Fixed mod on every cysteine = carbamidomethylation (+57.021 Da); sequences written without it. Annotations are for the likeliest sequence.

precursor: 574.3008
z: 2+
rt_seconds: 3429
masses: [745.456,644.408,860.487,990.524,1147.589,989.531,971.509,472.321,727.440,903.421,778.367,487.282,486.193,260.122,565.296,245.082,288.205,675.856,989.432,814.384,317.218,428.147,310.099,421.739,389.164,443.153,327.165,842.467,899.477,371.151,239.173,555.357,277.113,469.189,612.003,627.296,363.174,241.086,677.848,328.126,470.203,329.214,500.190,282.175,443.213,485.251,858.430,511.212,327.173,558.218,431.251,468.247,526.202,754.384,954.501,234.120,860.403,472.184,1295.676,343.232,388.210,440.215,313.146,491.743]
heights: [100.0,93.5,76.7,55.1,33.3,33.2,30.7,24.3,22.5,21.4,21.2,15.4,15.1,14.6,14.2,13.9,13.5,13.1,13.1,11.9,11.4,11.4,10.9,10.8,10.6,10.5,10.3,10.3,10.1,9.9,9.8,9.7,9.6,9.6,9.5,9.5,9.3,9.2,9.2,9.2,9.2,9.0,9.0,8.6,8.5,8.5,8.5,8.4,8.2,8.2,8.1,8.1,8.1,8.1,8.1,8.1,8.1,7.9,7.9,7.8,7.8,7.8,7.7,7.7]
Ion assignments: 288.205: y2 +LR, 472.321: y4 +AI, 644.408: y6 +AT, 745.456: y7 +T, 860.487: y8 +D, 989.531: y9 +E, 860.403: b9, 555.357: y5-H2O, 727.440: y7-H2O, 842.467: y8-H2O, 421.739: y8-H2O 2+, 971.509: y9-H2O, 260.122: a3, 565.296: p-H2O 2+
Proposed peptides:
1) SAEDTATAILR - 0.99
Elemental formula: C47H82N14O19
Calculated monoisotopic mass: 1146.5881 Da
Precursor error: -0.9 ppm
Cleavages seen: 6 of 10
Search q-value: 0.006
Organism: Schizosaccharomyces pombe
Measured neutral mass: 1146.587 Da
Peptide ends: one end was not made by the enzyme

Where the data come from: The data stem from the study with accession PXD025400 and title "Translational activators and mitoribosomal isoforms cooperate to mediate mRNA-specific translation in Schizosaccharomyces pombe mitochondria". The biological material was derived from Schizosaccharomyces pombe 927. The study identifies translational activators (Cbp7, Cbp8) and partners controlling Cytb and Cox1 synthesis in fission yeast mitochondria. cMyc-tagged Cbp7, Mrh5 and Ppr4 were immunoprecipitated from mitochondrial extracts, with an untagged wild type as control, and co-purifying proteins were identified by LC-MS/MS. Recorded for this sample: material: mitochondria; extract: anti-cMyc immunoprecipitate. The digest was prepared with trypsin. The peptides were measured on timsTOF Pro.